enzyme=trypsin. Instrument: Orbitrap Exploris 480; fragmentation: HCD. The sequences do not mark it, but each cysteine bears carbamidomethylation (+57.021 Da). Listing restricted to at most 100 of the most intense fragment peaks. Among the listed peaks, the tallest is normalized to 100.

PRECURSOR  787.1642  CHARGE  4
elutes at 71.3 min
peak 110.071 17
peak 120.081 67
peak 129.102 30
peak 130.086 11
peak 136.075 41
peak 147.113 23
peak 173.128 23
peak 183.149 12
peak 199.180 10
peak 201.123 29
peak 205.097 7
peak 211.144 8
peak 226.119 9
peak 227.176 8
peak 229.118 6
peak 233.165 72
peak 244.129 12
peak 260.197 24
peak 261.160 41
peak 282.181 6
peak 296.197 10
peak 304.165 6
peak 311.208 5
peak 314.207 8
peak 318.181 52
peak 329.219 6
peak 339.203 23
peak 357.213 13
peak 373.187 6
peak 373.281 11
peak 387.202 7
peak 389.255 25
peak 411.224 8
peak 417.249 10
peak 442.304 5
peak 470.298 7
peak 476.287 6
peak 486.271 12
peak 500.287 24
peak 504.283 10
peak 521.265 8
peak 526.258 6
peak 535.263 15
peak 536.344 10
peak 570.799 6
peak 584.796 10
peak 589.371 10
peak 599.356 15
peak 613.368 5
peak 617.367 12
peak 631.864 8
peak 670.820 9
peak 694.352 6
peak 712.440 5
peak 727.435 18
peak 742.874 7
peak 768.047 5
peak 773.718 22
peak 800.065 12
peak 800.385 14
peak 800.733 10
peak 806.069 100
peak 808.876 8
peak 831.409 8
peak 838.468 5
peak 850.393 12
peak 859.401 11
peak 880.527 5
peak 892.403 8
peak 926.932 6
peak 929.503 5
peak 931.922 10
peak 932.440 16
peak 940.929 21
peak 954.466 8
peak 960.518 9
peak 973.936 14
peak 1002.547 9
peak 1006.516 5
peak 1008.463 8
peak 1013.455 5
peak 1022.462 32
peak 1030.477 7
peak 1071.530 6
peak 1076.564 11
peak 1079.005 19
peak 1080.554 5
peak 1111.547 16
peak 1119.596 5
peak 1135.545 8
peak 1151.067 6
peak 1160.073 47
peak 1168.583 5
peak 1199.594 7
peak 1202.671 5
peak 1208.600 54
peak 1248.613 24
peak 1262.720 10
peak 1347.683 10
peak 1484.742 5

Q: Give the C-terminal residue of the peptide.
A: K (lysine).

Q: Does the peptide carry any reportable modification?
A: Modifications to report: none.

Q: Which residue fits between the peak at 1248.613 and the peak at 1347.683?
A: With a residue mass of 99.068, valine (V) matches the gap of 99.070.

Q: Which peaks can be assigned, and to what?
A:
147.11 → y1 +K
260.20 → y2 +L
373.28 → y3 +I
536.34 → y4 +Y
929.50 → y7 +ETY
1076.56 → y8 +F
1248.61 → y10 +GD
1347.68 → y11 +V
1484.74 → y12 +H
742.87 → y12++
954.47 → y16++
1111.55 → y20++
1160.07 → y21++ +P
773.72 → y21+++
1208.60 → y22++ +P
806.07 → y22+++
261.16 → b2 +LF
318.18 → b3 +G
417.25 → b4 +V
504.28 → b5 +S
617.37 → b6 +I
129.10 → y1-H2O
130.09 → y1-NH3
1151.07 → y21-H2O++
1199.59 → y22-H2O++
486.27 → b5-H2O
599.36 → b6-H2O
712.44 → b7-H2O
233.17 → a2
389.26 → a4
476.29 → a5
589.37 → a6
173.13 → internal SI-CO
183.15 → internal IP-CO
199.18 → internal II-CO
201.12 → internal SI
205.10 → internal FG
211.14 → internal IP
226.12 → internal GVS-H2O
227.18 → internal II
244.13 → internal GVS
296.20 → internal SII-H2O
304.17 → internal FGV
314.21 → internal SII
357.21 → internal GVSI
110.07 → Imm-H
120.08 → Imm-F
136.08 → Imm-Y

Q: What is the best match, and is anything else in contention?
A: {"LFGVSIIPPGGSIGQHTHVGDFETYYILK": "99%"}